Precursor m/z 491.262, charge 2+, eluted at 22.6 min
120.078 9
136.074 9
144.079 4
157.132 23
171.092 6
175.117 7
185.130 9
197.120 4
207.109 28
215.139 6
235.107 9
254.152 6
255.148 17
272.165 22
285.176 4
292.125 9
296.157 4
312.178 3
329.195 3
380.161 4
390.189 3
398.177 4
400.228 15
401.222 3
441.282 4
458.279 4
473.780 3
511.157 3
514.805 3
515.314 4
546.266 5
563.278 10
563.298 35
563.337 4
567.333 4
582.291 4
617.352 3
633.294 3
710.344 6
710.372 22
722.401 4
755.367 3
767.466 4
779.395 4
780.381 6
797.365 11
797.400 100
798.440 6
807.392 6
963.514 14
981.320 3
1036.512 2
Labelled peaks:
  120.078 immonium F
  136.074 immonium Y
  157.132 a2
  175.117 y1
  185.130 b2
  235.107 internal SF
  254.152 b3-H2O
  255.148 y2-NH3
  272.165 b3
  390.189 y6-H2O^2
  400.228 y3
  401.222 b4-H2O
  546.266 y4-NH3
  563.298 y4
  582.291 b5
  710.344 b6
  710.372 y5
  779.395 y6-H2O
  780.381 y6-NH3
  797.400 y6
  807.392 b7
Candidates, best first:
1. ALSFYQPR | 99%
Formula: C46H68N12O12 | Calculated mass: 980.5080 Da | Intensity explained: 65% | Cleavages seen: 6 of 7 | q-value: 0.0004 | Protein match: Pregnancy zone protein (Pzp, Q61838) | Residues: 1206-1213 | Organism: Mus musculus | Residues whose order the peaks leave open: A1-L2

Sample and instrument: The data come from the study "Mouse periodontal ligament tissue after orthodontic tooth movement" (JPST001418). Species sampled: Mus musculus. The sample was digested using trypsin. Data acquired on TripleTOF 5600.